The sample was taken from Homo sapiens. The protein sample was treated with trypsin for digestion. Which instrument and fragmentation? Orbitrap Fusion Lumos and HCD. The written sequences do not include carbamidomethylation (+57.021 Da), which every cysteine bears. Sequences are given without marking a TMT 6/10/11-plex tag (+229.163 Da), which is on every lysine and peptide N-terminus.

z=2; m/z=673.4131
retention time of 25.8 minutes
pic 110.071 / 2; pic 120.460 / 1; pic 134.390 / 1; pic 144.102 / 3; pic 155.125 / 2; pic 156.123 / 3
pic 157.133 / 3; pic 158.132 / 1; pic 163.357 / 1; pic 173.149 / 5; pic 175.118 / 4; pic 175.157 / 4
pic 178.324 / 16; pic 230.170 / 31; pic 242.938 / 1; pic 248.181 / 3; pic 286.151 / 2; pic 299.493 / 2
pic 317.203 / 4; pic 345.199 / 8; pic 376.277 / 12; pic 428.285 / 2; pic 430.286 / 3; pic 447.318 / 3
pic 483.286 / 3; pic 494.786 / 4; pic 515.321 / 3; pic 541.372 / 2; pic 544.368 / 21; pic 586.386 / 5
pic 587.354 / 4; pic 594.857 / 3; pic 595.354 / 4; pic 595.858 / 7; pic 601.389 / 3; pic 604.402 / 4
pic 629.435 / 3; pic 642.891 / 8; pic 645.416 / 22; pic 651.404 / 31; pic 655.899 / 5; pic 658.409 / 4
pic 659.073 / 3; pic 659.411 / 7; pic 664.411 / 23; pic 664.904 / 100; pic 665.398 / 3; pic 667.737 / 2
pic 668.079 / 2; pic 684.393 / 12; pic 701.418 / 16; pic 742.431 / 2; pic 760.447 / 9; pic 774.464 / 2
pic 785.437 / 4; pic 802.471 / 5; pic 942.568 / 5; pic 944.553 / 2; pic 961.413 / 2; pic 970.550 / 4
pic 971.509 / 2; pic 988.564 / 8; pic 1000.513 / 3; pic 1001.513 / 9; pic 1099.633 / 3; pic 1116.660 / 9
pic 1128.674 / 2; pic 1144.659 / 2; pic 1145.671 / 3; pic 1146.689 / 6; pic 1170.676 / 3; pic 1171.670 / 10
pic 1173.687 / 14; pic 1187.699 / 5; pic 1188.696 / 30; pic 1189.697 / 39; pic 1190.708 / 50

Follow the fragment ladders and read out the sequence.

From precursor m/z 673.4131 and charge 2+, the neutral mass comes to 1344.812 Da.

From a start of water plus a proton (19.018), the y ions read from the C-terminal end:
y1 376.277: +357.259 = K(+229.16)
y2 447.318: +71.041 = A
y3 544.368: +97.050 = P
y4 645.416: +101.048 = T
y5 760.447: +115.031 = D
MH+ - last y ion: 585.37 = a gap (residues unknown)

From the N-terminus, the b series, with one proton (1.007) as its origin:
b1 317.203: +316.196 = S with the terminal +229.16
b2 430.286: +113.083 = L/I
b3 586.386: +156.100 = R
b4 701.418: +115.032 = D
b5 802.471: +101.053 = T
b7 970.550: +168.079 = tentatively A + P, order unknown
Delta (MH+ - H2O - last b): 357.26 = K(+229.16)

Peptide: SIRDTPAK | calculated mass: 1344.813 Da. The ladders do not distinguish L from I.

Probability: 99%
Fragment ions: y1 = 376.277, y2 = 447.318, y3 = 544.368, y4 = 645.416, y5 = 760.447, y7++ = 515.321, b1 = 317.203, b2 = 430.286, b3 = 586.386, b4 = 701.418, b5 = 802.471, b7 = 970.550, y5-H2O = 742.431, b4-NH3 = 684.393, b5-NH3 = 785.437, prec-H2O++ = 664.411, prec-NH3++ = 664.904, tag ion = 230.170